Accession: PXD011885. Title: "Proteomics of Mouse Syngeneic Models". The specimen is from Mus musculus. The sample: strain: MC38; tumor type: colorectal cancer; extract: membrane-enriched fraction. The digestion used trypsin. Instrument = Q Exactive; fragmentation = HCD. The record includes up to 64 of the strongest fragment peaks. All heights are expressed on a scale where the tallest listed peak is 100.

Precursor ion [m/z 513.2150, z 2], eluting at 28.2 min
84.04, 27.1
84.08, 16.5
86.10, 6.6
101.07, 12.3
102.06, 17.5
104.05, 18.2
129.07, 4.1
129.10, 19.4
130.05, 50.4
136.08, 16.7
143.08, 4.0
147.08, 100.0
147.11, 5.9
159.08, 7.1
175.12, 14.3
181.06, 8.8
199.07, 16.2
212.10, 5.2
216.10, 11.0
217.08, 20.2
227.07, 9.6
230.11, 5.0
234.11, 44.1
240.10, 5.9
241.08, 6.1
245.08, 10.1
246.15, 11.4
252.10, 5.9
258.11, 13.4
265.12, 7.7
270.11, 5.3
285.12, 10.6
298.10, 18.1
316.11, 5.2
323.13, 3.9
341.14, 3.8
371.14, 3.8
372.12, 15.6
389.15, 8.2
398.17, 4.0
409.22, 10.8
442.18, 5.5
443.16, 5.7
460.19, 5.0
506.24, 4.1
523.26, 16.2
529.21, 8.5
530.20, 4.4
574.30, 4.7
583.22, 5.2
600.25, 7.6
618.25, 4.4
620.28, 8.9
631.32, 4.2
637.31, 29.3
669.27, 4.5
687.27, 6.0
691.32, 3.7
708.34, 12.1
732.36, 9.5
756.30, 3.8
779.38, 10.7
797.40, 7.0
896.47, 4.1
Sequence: QEMASASSSQ
Estimated confidence: secure
Molecular formula: C38H64N12O19S | Theoretical neutral mass: 1024.4131 Da | Precursor error: +2.2 ppm | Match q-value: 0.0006 | Order not fixed by the main ion series: Q1-E2, S5-A6
Peak identities: 147.08 y1, 130.05 y1-NH3, 234.11 y2, 84.04 imm. E-H2O, 217.08 y2-NH3, 104.05 imm. M, 102.06 imm. E, 372.12 b3-NH3, 258.11 b2, 101.07 a1, 216.10 y2-H2O, 529.21 b5-H2O, 389.15 b3, 600.25 b6-H2O, 159.08 internal AS, 241.08 b2-NH3, 687.27 b7-H2O, 240.10 b2-H2O, 443.16 b4-NH3, 442.18 b4-H2O, 230.11 a2, 460.19 b4, 618.25 b6, 129.07 y1-H2O, 371.14 b3-H2O